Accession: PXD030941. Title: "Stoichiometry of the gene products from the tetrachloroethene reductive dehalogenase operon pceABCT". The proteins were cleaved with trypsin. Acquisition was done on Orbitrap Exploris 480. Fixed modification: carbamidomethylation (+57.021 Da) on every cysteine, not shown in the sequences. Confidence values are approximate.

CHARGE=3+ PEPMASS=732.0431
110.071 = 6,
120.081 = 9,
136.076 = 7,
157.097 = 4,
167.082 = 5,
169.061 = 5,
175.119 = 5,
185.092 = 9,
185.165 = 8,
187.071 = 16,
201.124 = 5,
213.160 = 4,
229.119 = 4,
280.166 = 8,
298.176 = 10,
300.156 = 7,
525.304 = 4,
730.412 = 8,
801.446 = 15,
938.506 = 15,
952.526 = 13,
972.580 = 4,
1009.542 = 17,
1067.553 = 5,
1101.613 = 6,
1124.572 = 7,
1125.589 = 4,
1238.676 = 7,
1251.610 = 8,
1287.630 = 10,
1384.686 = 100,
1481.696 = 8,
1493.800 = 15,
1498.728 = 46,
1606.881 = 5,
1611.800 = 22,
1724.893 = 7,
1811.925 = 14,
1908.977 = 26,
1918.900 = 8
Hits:
- EGVPSIINPYDAHALEEAIR	99%
Mods: none; Chemical formula: C97H152N26O32; Calculated mass: 2193.1066 Da; Neutral mass: 2193.107 Da
Annotation: 175.119 -> y1; 730.412 -> y6; 801.446 -> y7; 938.506 -> y8; 1009.542 -> y9; 1124.572 -> y10; 1287.630 -> y11; 1384.686 -> y12; 1498.728 -> y13; 1611.800 -> y14; 1724.893 -> y15; 1811.925 -> y16; 1908.977 -> y17; 187.071 -> b2; 1481.696 -> y13-NH3; 169.061 -> b2-H2O; 157.097 -> internal GV; 167.082 -> internal PS-H2O; 185.092 -> internal PS; 201.124 -> internal SI; 280.166 -> internal PSI-H2O; 298.176 -> internal PSI; 525.304 -> internal PSIIN; 110.071 -> immonium H; 136.076 -> immonium Y